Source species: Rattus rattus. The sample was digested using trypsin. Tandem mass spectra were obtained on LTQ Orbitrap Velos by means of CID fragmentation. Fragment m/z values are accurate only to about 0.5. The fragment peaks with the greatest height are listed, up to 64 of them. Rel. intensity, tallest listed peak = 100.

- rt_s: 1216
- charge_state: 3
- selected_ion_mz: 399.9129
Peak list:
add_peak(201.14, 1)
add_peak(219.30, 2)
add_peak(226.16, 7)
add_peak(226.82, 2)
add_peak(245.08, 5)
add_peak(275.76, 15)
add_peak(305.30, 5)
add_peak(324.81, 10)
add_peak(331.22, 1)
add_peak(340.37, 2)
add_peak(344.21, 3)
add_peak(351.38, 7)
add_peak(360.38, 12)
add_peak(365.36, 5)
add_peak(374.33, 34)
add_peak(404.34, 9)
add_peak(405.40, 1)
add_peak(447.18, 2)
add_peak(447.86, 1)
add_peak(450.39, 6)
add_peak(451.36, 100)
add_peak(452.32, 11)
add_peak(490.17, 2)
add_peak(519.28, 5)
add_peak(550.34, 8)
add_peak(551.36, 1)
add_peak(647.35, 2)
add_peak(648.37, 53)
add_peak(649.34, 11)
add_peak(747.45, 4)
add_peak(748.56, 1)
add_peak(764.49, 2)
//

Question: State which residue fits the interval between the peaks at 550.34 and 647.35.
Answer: Observed difference: 97.01. Matching residue: proline (P). Residue mass: 97.05.

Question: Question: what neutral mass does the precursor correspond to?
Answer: Neutral mass = 3 × (m/z − 1.00728) = 1196.717 Da.

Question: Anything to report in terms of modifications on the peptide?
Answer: Yes, it bears an iTRAQ 8-plex tag on the N-terminus.

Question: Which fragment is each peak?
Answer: 451.36: y3+ | 226.16: y3++ | 550.34: y4+ | 275.76: y4++ | 647.35: y5+ | 648.37: b3+ | 747.45: b4+ | 374.33: b4++ | 649.34: b3+ isotope | 748.56: b4+ isotope

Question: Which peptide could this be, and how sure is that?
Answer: (itraq8)-FVPVYLR, 95%

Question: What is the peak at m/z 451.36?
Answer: The signal at m/z 451.36 is annotated y3+: the last 3 residues (YLR), charge 1+.

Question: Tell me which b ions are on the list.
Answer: b3 and b4.

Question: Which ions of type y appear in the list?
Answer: y3, y4 and y5.